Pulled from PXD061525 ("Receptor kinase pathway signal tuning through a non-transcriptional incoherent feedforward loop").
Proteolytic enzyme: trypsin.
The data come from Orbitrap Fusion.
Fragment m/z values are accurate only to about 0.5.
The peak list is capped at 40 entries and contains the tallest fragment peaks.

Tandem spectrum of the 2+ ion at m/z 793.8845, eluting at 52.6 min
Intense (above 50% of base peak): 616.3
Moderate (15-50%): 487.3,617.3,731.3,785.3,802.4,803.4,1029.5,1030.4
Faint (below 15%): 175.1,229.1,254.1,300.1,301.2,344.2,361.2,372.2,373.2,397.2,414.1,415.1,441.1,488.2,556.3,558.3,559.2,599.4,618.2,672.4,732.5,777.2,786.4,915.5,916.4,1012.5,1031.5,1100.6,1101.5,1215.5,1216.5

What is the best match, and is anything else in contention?
C[+57.0215]PQTEWLLAESPR (high)

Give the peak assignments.
175.1 [y(1)] | 254.1 [y(2)-H2O] | 487.3 [b(4)] | 599.4 [b(5)-NH3] | 616.3 [b(5)] | 617.3 [b(5) 13C] | 672.4 [y(6)] | 802.4 [b(6)] | 803.4 [b(6) 13C] | 915.5 [b(7)] | 916.4 [b(7) 13C] | 1100.6 [y(9)]

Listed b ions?
b4, b5, b6 and b7.

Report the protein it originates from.
Phosphatidylinositol 4-kinase alpha 1 (PI4KA1, Q9SXA1), residues 29 to 41; number of other genes with the same peptide: 4.

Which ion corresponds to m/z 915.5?
The annotation at m/z 915.5 is b(7), which stands for the first 7 residues (CPQTEWL), charge 1+.